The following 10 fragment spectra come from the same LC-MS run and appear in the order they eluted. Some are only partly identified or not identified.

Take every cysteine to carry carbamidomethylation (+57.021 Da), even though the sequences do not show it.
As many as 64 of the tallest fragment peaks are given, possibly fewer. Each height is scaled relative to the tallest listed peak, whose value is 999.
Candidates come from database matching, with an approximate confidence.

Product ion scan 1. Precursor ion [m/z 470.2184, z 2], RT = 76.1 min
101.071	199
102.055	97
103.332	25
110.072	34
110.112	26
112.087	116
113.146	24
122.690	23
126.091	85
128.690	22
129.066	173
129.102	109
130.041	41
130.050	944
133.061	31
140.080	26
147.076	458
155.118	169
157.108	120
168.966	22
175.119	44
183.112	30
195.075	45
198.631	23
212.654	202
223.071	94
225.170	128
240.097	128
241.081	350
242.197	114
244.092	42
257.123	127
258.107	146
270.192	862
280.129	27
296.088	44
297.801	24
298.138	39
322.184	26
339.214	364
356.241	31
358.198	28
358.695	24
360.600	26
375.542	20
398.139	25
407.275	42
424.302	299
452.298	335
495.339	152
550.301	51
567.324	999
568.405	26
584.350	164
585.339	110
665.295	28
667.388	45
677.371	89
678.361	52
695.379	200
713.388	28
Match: RIS(+79.97)LDQQ, strong, 95%
Monoisotopic mass: 938.4223 Da
Matched intensity: 61%
Order taken from the database: R1-I2, S3-D5
Assigned peaks:
101.071	199	imm(Q)
102.055	97	?
103.332	25	?
110.072	34	?
110.112	26	?
112.087	116	imm(R-NH3)
113.146	24	?
122.690	23	?
126.091	85	?
128.690	22	?
129.066	173	y1-H2O
129.102	109	?
130.041	41	?
130.050	944	y1-NH3
133.061	31	?
140.080	26	?
147.076	458	y1
155.118	169	?
157.108	120	?
168.966	22	?
175.119	44	?
183.112	30	?
195.075	45	?
198.631	23	?
212.654	202	?
223.071	94	?
225.170	128	?
240.097	128	?
241.081	350	?
242.197	114	a2
244.092	42	int(DQ)
257.123	127	y2-H2O
258.107	146	y2-NH3
270.192	862	b2
280.129	27	?
296.088	44	?
297.801	24	?
298.138	39	?
322.184	26	?
339.214	364	b3-H3PO4
356.241	31	?
358.198	28	?
358.695	24	?
360.600	26	?
375.542	20	?
398.139	25	?
407.275	42	?
424.302	299	?
452.298	335	b4-H3PO4
495.339	152	?
550.301	51	?
567.324	999	b5-H3PO4
568.405	26	?
584.350	164	?
585.339	110	?
665.295	28	b5
667.388	45	?
677.371	89	?
678.361	52	?
695.379	200	b6-H3PO4
713.388	28	?

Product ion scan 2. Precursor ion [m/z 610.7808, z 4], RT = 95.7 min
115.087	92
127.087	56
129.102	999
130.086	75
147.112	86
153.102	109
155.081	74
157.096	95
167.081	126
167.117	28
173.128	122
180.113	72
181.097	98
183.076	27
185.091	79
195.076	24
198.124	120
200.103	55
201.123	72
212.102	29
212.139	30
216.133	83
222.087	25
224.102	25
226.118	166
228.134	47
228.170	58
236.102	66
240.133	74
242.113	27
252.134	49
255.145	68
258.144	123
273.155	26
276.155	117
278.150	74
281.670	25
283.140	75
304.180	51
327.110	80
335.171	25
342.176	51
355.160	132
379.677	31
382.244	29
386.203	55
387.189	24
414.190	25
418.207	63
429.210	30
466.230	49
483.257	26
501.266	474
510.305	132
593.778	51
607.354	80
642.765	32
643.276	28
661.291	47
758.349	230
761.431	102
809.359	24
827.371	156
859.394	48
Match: VKAQT(+79.97)PPGPSLSGSKS(+79.97)PCPQEK, strong, 95%
Monoisotopic mass: 2439.0906 Da
Matched intensity: 58%
Order taken from the database: V1-K2, A3-L11, S12-S16, P19-Q20
Assigned peaks:
115.087	92	?
127.087	56	?
129.102	999	y1-H2O
130.086	75	y1-NH3
147.112	86	y1
153.102	109	?
155.081	74	?
157.096	95	?
167.081	126	?
167.117	28	?
173.128	122	?
180.113	72	?
181.097	98	?
183.076	27	?
185.091	79	?
195.076	24	?
198.124	120	?
200.103	55	?
201.123	72	?
212.102	29	?
212.139	30	?
216.133	83	?
222.087	25	?
224.102	25	int(GPS-H2O)
226.118	166	?
228.134	47	?
228.170	58	b2
236.102	66	?
240.133	74	?
242.113	27	int(GPS)
252.134	49	int(PPG)
255.145	68	int(GSK-H2O)
258.144	123	y2-H2O
273.155	26	int(GSK)
276.155	117	y2
278.150	74	?
281.670	25	?
283.140	75	?
304.180	51	b6-H3PO4(2+)
327.110	80	?
335.171	25	?
342.176	51	?
355.160	132	int(PQE)
379.677	31	y6(2+)
382.244	29	?
386.203	55	y3-H2O
387.189	24	y3-NH3
414.190	25	y7-H3PO4(2+)
418.207	63	?
429.210	30	?
466.230	49	?
483.257	26	y4-H2O
501.266	474	y4
510.305	132	b5-H3PO4
593.778	51	y11-H3PO4(2+)
607.354	80	b6-H3PO4
642.765	32	y11(2+)
643.276	28	?
661.291	47	y5
758.349	230	y6
761.431	102	b8-H3PO4
809.359	24	?
827.371	156	y7-H3PO4
859.394	48	?

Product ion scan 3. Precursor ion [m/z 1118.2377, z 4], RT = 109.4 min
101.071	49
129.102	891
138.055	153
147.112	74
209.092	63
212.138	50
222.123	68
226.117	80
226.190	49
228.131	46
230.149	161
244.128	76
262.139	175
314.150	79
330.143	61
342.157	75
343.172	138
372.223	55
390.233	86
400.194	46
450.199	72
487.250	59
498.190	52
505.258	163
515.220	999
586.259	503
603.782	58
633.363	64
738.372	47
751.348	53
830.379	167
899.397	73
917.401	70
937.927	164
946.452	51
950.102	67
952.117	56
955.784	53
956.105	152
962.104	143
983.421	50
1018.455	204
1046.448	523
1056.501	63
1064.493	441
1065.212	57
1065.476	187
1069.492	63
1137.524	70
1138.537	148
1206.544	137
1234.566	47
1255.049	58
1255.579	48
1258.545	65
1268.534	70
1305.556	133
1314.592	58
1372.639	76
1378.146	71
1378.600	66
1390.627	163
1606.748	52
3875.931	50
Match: no peptide assigned

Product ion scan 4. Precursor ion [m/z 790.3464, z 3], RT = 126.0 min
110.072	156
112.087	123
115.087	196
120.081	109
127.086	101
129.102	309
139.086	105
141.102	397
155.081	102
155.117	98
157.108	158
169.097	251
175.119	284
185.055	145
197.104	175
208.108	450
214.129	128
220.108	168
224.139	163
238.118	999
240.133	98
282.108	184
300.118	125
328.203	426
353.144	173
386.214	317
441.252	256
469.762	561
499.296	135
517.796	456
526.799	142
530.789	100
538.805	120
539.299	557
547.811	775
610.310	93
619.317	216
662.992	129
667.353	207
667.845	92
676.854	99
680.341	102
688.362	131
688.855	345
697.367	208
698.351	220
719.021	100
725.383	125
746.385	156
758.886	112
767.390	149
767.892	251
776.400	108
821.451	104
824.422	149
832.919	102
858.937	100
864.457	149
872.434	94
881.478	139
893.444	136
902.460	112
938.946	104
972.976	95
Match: APS(+79.97)DSSLGT(+79.97)PSDGRPELRGPGR, very weak, 20%; APS(+79.97)DS(+79.97)SLGTPSDGRPELRGPGR, very weak, 20%; APS(+79.97)DSS(+79.97)LGTPSDGRPELRGPGR, very weak, 20%; APSDS(+79.97)S(+79.97)LGTPSDGRPELRGPGR, very weak, 5%
Too few site-determining ions to place the modification firmly.
Assigned peaks for the first candidate:
110.072	156	?
112.087	123	imm(R-NH3)
115.087	196	?
120.081	109	?
127.086	101	int(GP-CO)
129.102	309	?
139.086	105	?
141.102	397	a2
155.081	102	int(GP)
155.117	98	?
157.108	158	y1-H2O
169.097	251	b2
175.119	284	y1
185.055	145	?
197.104	175	?
208.108	450	?
214.129	128	y2-H2O
220.108	168	?
224.139	163	?
238.118	999	b3-H3PO4
240.133	98	?
282.108	184	int(PSD-H2O)
300.118	125	int(PSD)
328.203	426	y6(2+)
353.144	173	b4-H3PO4
386.214	317	y4
441.252	256	y8(2+)
469.762	561	?
499.296	135	?
517.796	456	?
526.799	142	?
530.789	100	?
538.805	120	y10-H2O(2+)
539.299	557	y10-NH3(2+)
547.811	775	y10(2+)
610.310	93	?
619.317	216	?
662.992	129	?
667.353	207	?
667.845	92	?
676.854	99	?
680.341	102	?
688.362	131	y13-H2O(2+)
688.855	345	y13-NH3(2+)
697.367	208	y13(2+)
698.351	220	?
719.021	100	?
725.383	125	?
746.385	156	?
758.886	112	?
767.390	149	y15-H3PO4(2+)
767.892	251	y15-H3PO4(2+)+i
776.400	108	?
821.451	104	?
824.422	149	?
832.919	102	?
858.937	100	?
864.457	149	?
872.434	94	?
881.478	139	?
893.444	136	?
902.460	112	?
938.946	104	?
972.976	95	?

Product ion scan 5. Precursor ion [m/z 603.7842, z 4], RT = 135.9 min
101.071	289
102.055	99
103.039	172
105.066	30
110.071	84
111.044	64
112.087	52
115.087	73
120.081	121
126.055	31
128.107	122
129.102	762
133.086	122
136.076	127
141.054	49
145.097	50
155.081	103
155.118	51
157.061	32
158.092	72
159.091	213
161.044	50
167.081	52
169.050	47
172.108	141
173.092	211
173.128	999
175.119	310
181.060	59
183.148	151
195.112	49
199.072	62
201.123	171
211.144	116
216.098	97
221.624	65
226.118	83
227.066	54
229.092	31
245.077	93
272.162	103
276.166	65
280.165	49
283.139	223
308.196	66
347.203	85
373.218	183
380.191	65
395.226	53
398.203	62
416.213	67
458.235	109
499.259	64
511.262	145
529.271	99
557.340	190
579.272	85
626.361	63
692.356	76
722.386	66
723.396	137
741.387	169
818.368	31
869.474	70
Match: TGKEYIPGQPPLSQSSDSS(+79.97)PTR, moderate, 80%; TGKEYIPGQPPLSQSSDS(+79.97)SPTR, very weak, 10%
Too few site-determining ions to place the modification firmly.
Assigned peaks for the first candidate:
101.071	289	imm(Q)
102.055	99	imm(E)
103.039	172	?
105.066	30	?
110.071	84	?
111.044	64	?
112.087	52	imm(R-NH3)
115.087	73	?
120.081	121	?
126.055	31	?
128.107	122	?
129.102	762	?
133.086	122	?
136.076	127	imm(Y)
141.054	49	?
145.097	50	?
155.081	103	?
155.118	51	?
157.061	32	?
158.092	72	y1-NH3
159.091	213	?
161.044	50	?
167.081	52	?
169.050	47	?
172.108	141	?
173.092	211	?
173.128	999	?
175.119	310	y1
181.060	59	?
183.148	151	?
195.112	49	?
199.072	62	?
201.123	171	?
211.144	116	?
216.098	97	?
221.624	65	y4-H3PO4(2+)
226.118	83	?
227.066	54	?
229.092	31	?
245.077	93	?
272.162	103	?
276.166	65	y2
280.165	49	?
283.139	223	?
308.196	66	?
347.203	85	?
373.218	183	y3
380.191	65	?
395.226	53	?
398.203	62	b4-H2O
416.213	67	b4
458.235	109	?
499.259	64	?
511.262	145	?
529.271	99	y5-H3PO4
557.340	190	?
579.272	85	b5
626.361	63	?
692.356	76	b6
722.386	66	?
723.396	137	?
741.387	169	?
818.368	31	y8-H3PO4
869.474	70	?

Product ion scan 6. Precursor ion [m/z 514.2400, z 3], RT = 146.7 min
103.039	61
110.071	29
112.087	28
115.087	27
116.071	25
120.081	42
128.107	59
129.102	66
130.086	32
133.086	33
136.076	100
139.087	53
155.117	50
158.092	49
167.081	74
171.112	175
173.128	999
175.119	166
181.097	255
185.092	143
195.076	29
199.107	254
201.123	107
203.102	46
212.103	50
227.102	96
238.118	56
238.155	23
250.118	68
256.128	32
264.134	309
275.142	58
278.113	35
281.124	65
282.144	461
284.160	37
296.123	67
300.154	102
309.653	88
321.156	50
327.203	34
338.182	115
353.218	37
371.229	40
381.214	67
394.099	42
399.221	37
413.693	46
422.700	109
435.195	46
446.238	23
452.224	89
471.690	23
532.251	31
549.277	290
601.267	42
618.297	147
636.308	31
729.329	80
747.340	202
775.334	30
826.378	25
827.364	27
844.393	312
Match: SLPTTVPES(+79.97)PNYR, very strong, 99%
Monoisotopic mass: 1539.6970 Da
Matched intensity: 76%
Order taken from the database: S1-L2, P3-T4, T5-V6, P7-S9
Assigned peaks:
103.039	61	?
110.071	29	?
112.087	28	imm(R-NH3)
115.087	27	?
116.071	25	?
120.081	42	?
128.107	59	?
129.102	66	?
130.086	32	?
133.086	33	?
136.076	100	imm(Y)
139.087	53	?
155.117	50	?
158.092	49	y1-NH3
167.081	74	?
171.112	175	int(PT-CO)
173.128	999	a2
175.119	166	y1
181.097	255	int(PT-H2O)
185.092	143	int(TT-H2O)
195.076	29	?
199.107	254	int(PT)
201.123	107	b2
203.102	46	int(TT)
212.103	50	int(PN)
227.102	96	int(PE)
238.118	56	?
238.155	23	?
250.118	68	int(NY-CO)
256.128	32	?
264.134	309	?
275.142	58	y4(2+)
278.113	35	int(NY)
281.124	65	?
282.144	461	int(PTT-H2O)
284.160	37	?
296.123	67	?
300.154	102	int(PTT)
309.653	88	y5-H3PO4(2+)
321.156	50	y2-NH3
327.203	34	?
338.182	115	y2
353.218	37	?
371.229	40	a4
381.214	67	b4-H2O
394.099	42	int(PES(+79.97))
399.221	37	b4
413.693	46	?
422.700	109	y7-H3PO4(2+)
435.195	46	y3-NH3
446.238	23	?
452.224	89	y3
471.690	23	y7(2+)
532.251	31	y4-NH3
549.277	290	y4
601.267	42	?
618.297	147	y5-H3PO4
636.308	31	?
729.329	80	?
747.340	202	y6-H3PO4
775.334	30	?
826.378	25	?
827.364	27	?
844.393	312	y7-H3PO4

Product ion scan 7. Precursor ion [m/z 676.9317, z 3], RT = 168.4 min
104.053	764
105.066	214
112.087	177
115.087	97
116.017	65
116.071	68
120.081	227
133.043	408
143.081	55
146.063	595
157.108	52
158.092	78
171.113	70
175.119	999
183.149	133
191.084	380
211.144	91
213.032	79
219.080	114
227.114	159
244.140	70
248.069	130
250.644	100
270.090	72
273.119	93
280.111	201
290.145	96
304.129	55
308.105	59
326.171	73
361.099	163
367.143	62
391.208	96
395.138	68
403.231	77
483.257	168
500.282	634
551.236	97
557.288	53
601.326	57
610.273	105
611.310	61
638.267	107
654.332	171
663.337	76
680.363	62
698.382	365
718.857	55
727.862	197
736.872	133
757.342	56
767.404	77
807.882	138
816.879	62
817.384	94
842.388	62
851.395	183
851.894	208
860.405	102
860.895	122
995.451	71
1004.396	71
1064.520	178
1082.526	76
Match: MS(+79.97)CFSRPSMS(+79.97)PTPLDR, strong, 90%; MS(+79.97)CFSRPS(+79.97)MSPTPLDR, very weak, 5%
Too few site-determining ions to place the modification firmly.
Monoisotopic mass: 2027.7706 Da
Matched intensity: 63%
Order taken from the database: M1-S10
Assigned peaks for the first candidate:
104.053	764	imm(M)
105.066	214	?
112.087	177	imm(R-NH3)
115.087	97	?
116.017	65	?
116.071	68	?
120.081	227	imm(F)
133.043	408	imm(C(cam))
143.081	55	?
146.063	595	?
157.108	52	y1-H2O
158.092	78	y1-NH3
171.113	70	?
175.119	999	y1
183.149	133	int(PL-CO)
191.084	380	int(SM-CO)
211.144	91	int(PL)
213.032	79	?
219.080	114	int(SM)
227.114	159	?
244.140	70	int(SR)
248.069	130	?
250.644	100	y4(2+)
270.090	72	?
273.119	93	y2-NH3
280.111	201	int(CF-CO)
290.145	96	y2
304.129	55	?
308.105	59	int(CF)
326.171	73	int(PLD)
361.099	163	b3-H3PO4
367.143	62	?
391.208	96	int(FSR)
395.138	68	int(CFS)
403.231	77	y3
483.257	168	y4-NH3
500.282	634	y4
551.236	97	int(CFSR)
557.288	53	?
601.326	57	y5
610.273	105	?
611.310	61	?
638.267	107	?
654.332	171	?
663.337	76	y12-H3PO4(2+)
680.363	62	?
698.382	365	y6
718.857	55	?
727.862	197	?
736.872	133	y13-H3PO4(2+)
757.342	56	?
767.404	77	y7-H3PO4
807.882	138	?
816.879	62	y14-H3PO4(2+)
817.384	94	y14-H3PO4(2+)+i
842.388	62	?
851.395	183	?
851.894	208	?
860.405	102	?
860.895	122	?
995.451	71	?
1004.396	71	?
1064.520	178	?
1082.526	76	y10-H3PO4

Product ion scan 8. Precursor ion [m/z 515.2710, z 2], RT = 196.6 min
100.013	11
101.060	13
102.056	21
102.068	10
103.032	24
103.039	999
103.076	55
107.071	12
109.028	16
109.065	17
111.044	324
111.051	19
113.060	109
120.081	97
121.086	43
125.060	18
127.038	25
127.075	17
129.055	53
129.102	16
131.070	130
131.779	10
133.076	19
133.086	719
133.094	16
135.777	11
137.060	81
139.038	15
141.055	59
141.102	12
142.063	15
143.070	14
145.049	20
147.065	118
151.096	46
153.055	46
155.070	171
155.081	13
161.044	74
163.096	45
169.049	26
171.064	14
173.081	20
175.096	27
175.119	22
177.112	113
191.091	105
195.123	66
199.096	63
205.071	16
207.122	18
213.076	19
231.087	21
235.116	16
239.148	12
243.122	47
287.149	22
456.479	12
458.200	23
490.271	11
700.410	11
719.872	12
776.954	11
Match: unidentified

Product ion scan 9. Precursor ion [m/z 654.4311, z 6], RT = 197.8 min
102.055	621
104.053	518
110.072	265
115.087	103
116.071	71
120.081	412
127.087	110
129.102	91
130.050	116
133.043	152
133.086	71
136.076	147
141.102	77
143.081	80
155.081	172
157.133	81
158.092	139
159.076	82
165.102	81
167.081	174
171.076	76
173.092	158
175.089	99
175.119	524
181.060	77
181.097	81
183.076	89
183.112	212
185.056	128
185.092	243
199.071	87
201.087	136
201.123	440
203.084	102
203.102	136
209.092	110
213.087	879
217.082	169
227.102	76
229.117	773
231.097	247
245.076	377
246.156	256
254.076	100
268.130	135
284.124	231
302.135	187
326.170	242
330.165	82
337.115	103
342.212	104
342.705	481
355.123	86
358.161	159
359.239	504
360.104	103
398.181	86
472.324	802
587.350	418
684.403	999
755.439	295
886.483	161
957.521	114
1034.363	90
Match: IDEPST(+79.97)PYHSMMGDDEDACSDTEATEAMAPDILAR, weak, 40%; IDEPSTPYHS(+79.97)MMGDDEDACSDTEATEAMAPDILAR, very weak, 20%; IDEPS(+79.97)TPYHSMMGDDEDACSDTEATEAMAPDILAR, very weak, 15%
Too few site-determining ions to place the modification firmly.
Assigned peaks for the first candidate:
102.055	621	imm(E)
104.053	518	imm(M)
110.072	265	imm(H)
115.087	103	?
116.071	71	?
120.081	412	?
127.087	110	?
129.102	91	?
130.050	116	?
133.043	152	imm(C(cam))
133.086	71	?
136.076	147	imm(Y)
141.102	77	?
143.081	80	?
155.081	172	int(AT-H2O)
157.133	81	?
158.092	139	y1-NH3
159.076	82	?
165.102	81	?
167.081	174	int(PS-H2O)
171.076	76	?
173.092	158	int(AT)
175.089	99	int(AM-CO)
175.119	524	y1
181.060	77	?
181.097	81	?
183.076	89	int(EA-H2O)
183.112	212	?
185.056	128	?
185.092	243	int(PS)
199.071	87	int(DT-H2O)
201.087	136	int(EA)
201.123	440	a2
203.084	102	int(AM)
203.102	136	int(TE-CO)
209.092	110	int(EP-H2O)
213.087	879	int(PD)
217.082	169	int(DT)
227.102	76	int(EP)
229.117	773	b2
231.097	247	int(TE)
245.076	377	int(DE)
246.156	256	y2
254.076	100	?
268.130	135	?
284.124	231	int(APD)
302.135	187	int(TEA)
326.170	242	int(PDI)
330.165	82	a3
337.115	103	?
342.212	104	y3-NH3
342.705	481	y6(2+)
355.123	86	?
358.161	159	b3
359.239	504	y3
360.104	103	int(DDE)
398.181	86	int(PYH)
472.324	802	y4
587.350	418	y5
684.403	999	y6
755.439	295	y7
886.483	161	y8
957.521	114	y9
1034.363	90	?

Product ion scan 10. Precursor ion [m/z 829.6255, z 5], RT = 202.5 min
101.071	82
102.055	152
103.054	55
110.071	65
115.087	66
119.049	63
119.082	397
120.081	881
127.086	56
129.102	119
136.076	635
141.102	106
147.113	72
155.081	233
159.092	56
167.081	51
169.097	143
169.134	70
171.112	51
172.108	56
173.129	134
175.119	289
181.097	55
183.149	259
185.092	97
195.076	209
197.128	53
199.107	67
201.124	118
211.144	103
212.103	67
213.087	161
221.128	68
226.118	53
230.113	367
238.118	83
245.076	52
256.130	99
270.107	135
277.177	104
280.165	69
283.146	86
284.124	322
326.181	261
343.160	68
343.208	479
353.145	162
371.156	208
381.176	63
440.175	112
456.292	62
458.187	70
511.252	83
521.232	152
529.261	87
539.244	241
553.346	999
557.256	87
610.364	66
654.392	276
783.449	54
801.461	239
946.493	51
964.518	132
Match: no reliable match

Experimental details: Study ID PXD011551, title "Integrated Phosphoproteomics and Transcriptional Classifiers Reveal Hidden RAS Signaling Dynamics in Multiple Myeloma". The sample derives from Homo sapiens. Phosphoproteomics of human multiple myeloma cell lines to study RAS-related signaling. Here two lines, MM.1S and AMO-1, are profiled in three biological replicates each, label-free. The sample: health: multiple myeloma; strain: MM.1S; extract: phosphopeptide enrichment (Fe3+-IMAC). The protein sample was treated with trypsin for digestion. The spectra come from Q Exactive Plus, and fragmentation was by HCD.